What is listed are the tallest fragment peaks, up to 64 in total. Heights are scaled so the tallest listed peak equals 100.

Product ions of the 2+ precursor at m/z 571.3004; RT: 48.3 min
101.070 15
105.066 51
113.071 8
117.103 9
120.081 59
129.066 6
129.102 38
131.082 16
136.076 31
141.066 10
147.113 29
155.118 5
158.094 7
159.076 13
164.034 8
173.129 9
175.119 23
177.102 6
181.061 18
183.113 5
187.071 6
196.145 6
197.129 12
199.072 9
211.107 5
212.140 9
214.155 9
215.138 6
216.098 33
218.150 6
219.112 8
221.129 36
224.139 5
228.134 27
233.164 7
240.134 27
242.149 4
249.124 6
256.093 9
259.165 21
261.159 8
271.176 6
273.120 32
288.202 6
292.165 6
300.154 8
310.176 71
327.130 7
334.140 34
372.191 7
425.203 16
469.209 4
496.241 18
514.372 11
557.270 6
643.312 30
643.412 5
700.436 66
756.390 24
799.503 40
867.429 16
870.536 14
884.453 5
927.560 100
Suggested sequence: GTVQIFADYK
Reliability: 99%
Modifications: none; Molecular formula: C53H80N12O16; Monoisotopic mass: 1140.5815 Da; Precursor mass error: +4.1 ppm; Explained intensity: 40%; Precursor neutral mass: 1140.586 Da
Identified fragments: imm(Q) 101.070, imm(F) 120.081, y1-H2O 129.102, a2 131.082, imm(Y) 136.076, b2-H2O 141.066, y1 147.113, b2 159.076, b3-H2O 240.134, y2-H2O 292.165, y2 310.176, int(FAD) 334.140, y3 425.203, y4 496.241, y5 643.312, y6 756.390, y7-NH3 867.429, y7 884.453
Likely interfering peptide: SQGAVGELILR, charge 2, m/z 571.83; its peaks: y1 175.119, b2 216.098, b3 273.120, y2 288.202, y4 514.372, y5 643.412, y6 700.436, y7 799.503, y8 870.536, y9 927.560

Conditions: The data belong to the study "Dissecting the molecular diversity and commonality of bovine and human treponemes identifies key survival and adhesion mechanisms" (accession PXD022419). Sample details: material: cell pellet. The protease used was trypsin. Instrument used: Q Exactive.